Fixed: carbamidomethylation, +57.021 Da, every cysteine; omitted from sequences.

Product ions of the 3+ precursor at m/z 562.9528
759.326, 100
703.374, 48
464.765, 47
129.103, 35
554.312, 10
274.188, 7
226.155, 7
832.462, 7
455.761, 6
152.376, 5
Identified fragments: y2+ (274.188) | y6+ (703.374) | y8++ (464.765) | b7+ (759.326) | y8-H2O++ (455.761) | int PK (226.155)
Match: RPSSTDDPKSNVEVR [low]
Neutral mass: 1685.837 Da

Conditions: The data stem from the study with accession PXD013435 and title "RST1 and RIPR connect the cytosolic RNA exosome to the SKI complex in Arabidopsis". The material is from Arabidopsis thaliana. Experimental condition: strain: Col-0; material: flower buds. Enzymatic digestion was performed using trypsin. Measurements were performed with Q Exactive as the instrument.